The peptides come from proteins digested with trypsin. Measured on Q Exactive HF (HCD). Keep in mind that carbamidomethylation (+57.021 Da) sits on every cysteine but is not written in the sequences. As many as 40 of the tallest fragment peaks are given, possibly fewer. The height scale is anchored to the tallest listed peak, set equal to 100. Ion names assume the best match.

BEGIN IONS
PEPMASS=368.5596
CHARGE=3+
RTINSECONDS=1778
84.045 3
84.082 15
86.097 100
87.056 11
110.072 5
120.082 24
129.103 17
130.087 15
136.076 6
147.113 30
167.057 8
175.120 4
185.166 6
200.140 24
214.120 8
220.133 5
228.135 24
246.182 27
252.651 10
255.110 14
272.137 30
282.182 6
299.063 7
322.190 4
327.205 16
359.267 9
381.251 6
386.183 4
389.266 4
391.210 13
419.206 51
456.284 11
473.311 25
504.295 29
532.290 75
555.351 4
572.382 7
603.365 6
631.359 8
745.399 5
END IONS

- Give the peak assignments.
  84.08 -> imm(K-NH3), 86.10 -> imm(L/I), 87.06 -> imm(N), 120.08 -> imm(F), 129.10 -> y1-H2O+, 130.09 -> y1-NH3+, 147.11 -> y1+, 200.14 -> int(NL-CO), 214.12 -> int(VN), 228.14 -> int(NL), 246.18 -> y2+, 255.11 -> b2-NH3+, 272.14 -> b2+, 327.21 -> int(LVN), 359.27 -> y3+, 391.21 -> a3+, 419.21 -> b3+, 456.28 -> y4-NH3+, 473.31 -> y4+, 504.30 -> a4+, 532.29 -> b4+, 555.35 -> y5-NH3+, 572.38 -> y5+, 603.37 -> a5+, 631.36 -> b5+, 745.40 -> b6+

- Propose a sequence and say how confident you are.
  DRFLVNLVK
Posterior probability: 99%